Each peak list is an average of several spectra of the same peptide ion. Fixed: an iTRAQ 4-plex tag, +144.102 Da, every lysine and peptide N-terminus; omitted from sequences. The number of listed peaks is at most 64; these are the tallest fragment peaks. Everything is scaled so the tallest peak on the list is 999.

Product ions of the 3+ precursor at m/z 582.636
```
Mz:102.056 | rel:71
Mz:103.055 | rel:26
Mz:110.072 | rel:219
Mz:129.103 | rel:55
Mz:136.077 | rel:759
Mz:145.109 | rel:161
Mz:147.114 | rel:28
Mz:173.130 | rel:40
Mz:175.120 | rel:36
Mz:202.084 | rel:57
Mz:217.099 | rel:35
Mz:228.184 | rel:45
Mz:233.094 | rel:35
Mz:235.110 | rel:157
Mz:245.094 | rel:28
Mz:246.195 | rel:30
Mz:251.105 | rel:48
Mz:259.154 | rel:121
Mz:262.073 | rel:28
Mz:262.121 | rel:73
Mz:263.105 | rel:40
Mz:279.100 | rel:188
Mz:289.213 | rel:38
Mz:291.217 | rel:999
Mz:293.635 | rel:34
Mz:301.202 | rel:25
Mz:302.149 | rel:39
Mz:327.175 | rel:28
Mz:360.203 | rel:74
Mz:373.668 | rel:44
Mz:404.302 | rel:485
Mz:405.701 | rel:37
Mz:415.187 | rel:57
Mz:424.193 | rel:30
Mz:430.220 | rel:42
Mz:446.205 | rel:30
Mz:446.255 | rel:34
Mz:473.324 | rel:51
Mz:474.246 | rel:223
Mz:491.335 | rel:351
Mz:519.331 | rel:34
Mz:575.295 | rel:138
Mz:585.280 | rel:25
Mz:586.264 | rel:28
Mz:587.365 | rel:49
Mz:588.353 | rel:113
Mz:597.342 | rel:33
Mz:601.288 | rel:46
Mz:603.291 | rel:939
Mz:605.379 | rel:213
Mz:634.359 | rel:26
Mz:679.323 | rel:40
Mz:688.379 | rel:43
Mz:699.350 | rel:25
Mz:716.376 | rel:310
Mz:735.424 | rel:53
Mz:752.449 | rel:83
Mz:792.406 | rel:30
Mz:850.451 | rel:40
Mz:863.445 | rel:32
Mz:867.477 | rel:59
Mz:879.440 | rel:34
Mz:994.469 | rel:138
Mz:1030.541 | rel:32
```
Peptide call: NTNEIYDFNSLK
Estimated probability: 99%
Elemental formula: C72[13C]6H120N18[15N]2O25; Calculated mass: 1744.8875 Da; Bonds covered: 11 of 11; Order not shown by the fragments: none
Ion assignments:
```
Mz:102.056 | rel:71 | ion:immonium E
Mz:103.055 | rel:26 | ion:none
Mz:110.072 | rel:219 | ion:none
Mz:129.103 | rel:55 | ion:none
Mz:136.077 | rel:759 | ion:immonium Y
Mz:145.109 | rel:161 | ion:whole tag
Mz:147.114 | rel:28 | ion:none
Mz:173.130 | rel:40 | ion:none
Mz:175.120 | rel:36 | ion:none
Mz:202.084 | rel:57 | ion:internal-NS
Mz:217.099 | rel:35 | ion:none
Mz:228.184 | rel:45 | ion:none
Mz:233.094 | rel:35 | ion:none
Mz:235.110 | rel:157 | ion:internal-DF-CO
Mz:245.094 | rel:28 | ion:none
Mz:246.195 | rel:30 | ion:none
Mz:251.105 | rel:48 | ion:internal-YD-CO
Mz:259.154 | rel:121 | ion:b1
Mz:262.073 | rel:28 | ion:none
Mz:262.121 | rel:73 | ion:internal-FN
Mz:263.105 | rel:40 | ion:internal-DF
Mz:279.100 | rel:188 | ion:internal-YD
Mz:289.213 | rel:38 | ion:none
Mz:291.217 | rel:999 | ion:y1
Mz:293.635 | rel:34 | ion:none
Mz:301.202 | rel:25 | ion:none
Mz:302.149 | rel:39 | ion:none
Mz:327.175 | rel:28 | ion:none
Mz:360.203 | rel:74 | ion:b2
Mz:373.668 | rel:44 | ion:none
Mz:404.302 | rel:485 | ion:y2
Mz:405.701 | rel:37 | ion:none
Mz:415.187 | rel:57 | ion:none
Mz:424.193 | rel:30 | ion:none
Mz:430.220 | rel:42 | ion:none
Mz:446.205 | rel:30 | ion:none
Mz:446.255 | rel:34 | ion:a3
Mz:473.324 | rel:51 | ion:y3-H2O
Mz:474.246 | rel:223 | ion:b3
Mz:491.335 | rel:351 | ion:y3
Mz:519.331 | rel:34 | ion:none
Mz:575.295 | rel:138 | ion:a4
Mz:585.280 | rel:25 | ion:b4-H2O
Mz:586.264 | rel:28 | ion:b4-NH3
Mz:587.365 | rel:49 | ion:y4-H2O
Mz:588.353 | rel:113 | ion:y4-NH3
Mz:597.342 | rel:33 | ion:none
Mz:601.288 | rel:46 | ion:none
Mz:603.291 | rel:939 | ion:b4
Mz:605.379 | rel:213 | ion:y4
Mz:634.359 | rel:26 | ion:none
Mz:679.323 | rel:40 | ion:none
Mz:688.379 | rel:43 | ion:a5
Mz:699.350 | rel:25 | ion:b5-NH3
Mz:716.376 | rel:310 | ion:b5
Mz:735.424 | rel:53 | ion:y5-NH3
Mz:752.449 | rel:83 | ion:y5
Mz:792.406 | rel:30 | ion:none
Mz:850.451 | rel:40 | ion:y6-NH3
Mz:863.445 | rel:32 | ion:none
Mz:867.477 | rel:59 | ion:y6
Mz:879.440 | rel:34 | ion:b6
Mz:994.469 | rel:138 | ion:b7
Mz:1030.541 | rel:32 | ion:y7
```

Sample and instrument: Derived from Plasmodium falciparum. The data were collected using HCD fragmentation.